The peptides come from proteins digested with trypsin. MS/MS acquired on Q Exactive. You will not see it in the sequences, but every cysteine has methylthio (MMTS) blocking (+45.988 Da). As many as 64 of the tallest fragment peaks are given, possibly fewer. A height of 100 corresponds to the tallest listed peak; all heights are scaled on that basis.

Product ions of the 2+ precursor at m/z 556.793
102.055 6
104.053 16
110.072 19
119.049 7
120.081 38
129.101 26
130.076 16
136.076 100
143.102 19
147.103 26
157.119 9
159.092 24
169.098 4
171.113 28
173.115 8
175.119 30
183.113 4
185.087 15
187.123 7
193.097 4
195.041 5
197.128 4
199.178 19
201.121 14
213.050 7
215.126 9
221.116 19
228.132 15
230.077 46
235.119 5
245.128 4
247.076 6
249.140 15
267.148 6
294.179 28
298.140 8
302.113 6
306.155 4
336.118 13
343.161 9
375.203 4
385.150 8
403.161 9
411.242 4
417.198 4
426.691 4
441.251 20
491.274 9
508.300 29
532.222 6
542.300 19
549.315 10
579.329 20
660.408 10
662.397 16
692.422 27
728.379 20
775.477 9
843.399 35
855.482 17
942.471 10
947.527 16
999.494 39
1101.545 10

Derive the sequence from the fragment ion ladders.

Precursor record: m/z 556.793 | charge 2+ | neutral mass 1111.571 Da.

y series, read from the C-terminus, beginning at water plus a proton (19.018):
y2 294.179: +275.161 = a gap, perhaps F + K
y3 441.251: +147.072 = F
y4 542.300: +101.049 = T
y5 728.379: +186.079 = W
y6 843.399: +115.020 = D
y7 942.471: +99.072 = V
y8 999.494: +57.023 = G
Going from the last y ion to the whole peptide (MH+): 113.08 = L/I

Result: LGVDWTF[275.161], incomplete where a mass is shown. L = Leu or Ile.

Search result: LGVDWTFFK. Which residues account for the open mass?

The gap of 275.161 is FK, calculated 275.163.
Its calculated mass is 1111.570 Da, and the precursor gives 1111.571.

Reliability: confident, 99%
Peak labels:
m/z 120.081: imm F
m/z 129.101: y1-H2O+
m/z 159.092: imm W
m/z 171.113: b2+
m/z 294.179: y2+
m/z 385.150: internal DWT-H2O
m/z 403.161: internal DWT
m/z 441.251: y3+
m/z 542.300: y4+
m/z 728.379: y5+
m/z 843.399: y6+
m/z 942.471: y7+
m/z 999.494: y8+